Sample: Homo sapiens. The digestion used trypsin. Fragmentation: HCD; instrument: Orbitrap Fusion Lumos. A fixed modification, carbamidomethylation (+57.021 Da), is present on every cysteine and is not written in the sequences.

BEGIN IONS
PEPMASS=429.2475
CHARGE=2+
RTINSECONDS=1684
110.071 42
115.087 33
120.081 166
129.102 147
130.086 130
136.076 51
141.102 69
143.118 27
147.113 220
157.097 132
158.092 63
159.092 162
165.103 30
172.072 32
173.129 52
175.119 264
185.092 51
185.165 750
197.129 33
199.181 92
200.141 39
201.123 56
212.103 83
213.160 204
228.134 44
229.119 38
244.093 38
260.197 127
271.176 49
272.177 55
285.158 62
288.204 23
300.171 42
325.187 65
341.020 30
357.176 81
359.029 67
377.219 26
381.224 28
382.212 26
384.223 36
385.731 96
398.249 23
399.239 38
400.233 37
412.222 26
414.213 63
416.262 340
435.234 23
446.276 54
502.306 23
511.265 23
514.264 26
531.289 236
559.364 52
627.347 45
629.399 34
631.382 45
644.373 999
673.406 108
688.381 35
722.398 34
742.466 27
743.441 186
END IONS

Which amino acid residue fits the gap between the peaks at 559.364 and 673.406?
A residue mass of 114.043, that of asparagine (N), matches the observed gap of 114.042.

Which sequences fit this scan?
{"SPNLWLK": "99%"}

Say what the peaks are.
129.10: y1-18, 130.09: y1-17, 147.11: y1, 157.10: a2, 159.09: W immonium, 185.09: b2, 260.20: y2, 377.22: y6-17^2+, 384.22: a4, 385.73: y6^2+, 412.22: b4, 446.28: y3, 559.36: y4, 673.41: y5

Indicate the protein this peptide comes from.
DNA-dependent protein kinase catalytic subunit (PRKDC, P78527), residues 1203 to 1209.

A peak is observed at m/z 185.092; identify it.
mz=185.092; ion=b2; description=the first 2 residues (SP), charge 1+

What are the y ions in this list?
y1, y2, y3, y4, y5 and y6.